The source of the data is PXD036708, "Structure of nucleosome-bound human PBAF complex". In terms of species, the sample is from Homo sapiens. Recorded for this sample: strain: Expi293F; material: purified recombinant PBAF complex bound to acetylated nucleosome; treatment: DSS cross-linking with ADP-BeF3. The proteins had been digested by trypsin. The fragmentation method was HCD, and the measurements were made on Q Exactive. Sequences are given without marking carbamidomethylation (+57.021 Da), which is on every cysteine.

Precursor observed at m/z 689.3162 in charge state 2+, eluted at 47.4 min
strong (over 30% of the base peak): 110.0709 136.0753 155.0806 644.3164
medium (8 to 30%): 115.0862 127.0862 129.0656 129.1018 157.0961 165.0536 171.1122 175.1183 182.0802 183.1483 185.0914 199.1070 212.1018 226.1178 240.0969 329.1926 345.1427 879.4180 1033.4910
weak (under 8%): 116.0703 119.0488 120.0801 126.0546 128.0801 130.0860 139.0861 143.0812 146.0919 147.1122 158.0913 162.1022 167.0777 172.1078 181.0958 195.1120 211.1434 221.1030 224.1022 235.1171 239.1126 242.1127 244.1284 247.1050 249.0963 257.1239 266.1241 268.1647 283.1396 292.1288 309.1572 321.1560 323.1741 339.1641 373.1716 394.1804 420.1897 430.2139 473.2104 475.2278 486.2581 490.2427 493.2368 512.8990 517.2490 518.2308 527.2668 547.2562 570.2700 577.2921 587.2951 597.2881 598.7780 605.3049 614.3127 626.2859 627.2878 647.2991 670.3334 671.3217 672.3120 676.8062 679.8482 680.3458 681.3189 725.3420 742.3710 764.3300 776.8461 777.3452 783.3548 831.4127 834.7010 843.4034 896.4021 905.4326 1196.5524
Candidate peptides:
- DKELQQYQYY [99%]
Elemental formula: C63H88N14O21 | Calculated monoisotopic mass: 1376.6248 Da | Precursor error: -5.1 ppm | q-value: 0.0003 | Protein match: Chromatin-remodeling ATPase INO80 (INO80, Q9ULG1) | Position in protein: 177-186 | Observed mass: 1376.618 Da | Stretches of unproven order: D1-K2
Fragment assignments: Y immonium at 136.0753 | y1 at 182.0802 | b2-H2O at 226.1178 | b2 at 244.1284 | y2 at 345.1427 | b3 at 373.1716 | int. QQY at 420.1897 | b4 at 486.2581 | b8(2+) at 517.2490 | b5-NH3 at 597.2881 | b9(2+) at 598.7780 | b5 at 614.3127 | b6-NH3 at 725.3420 | b6 at 742.3710 | y5 at 764.3300 | b7 at 905.4326 | b8 at 1033.4910 | b9 at 1196.5524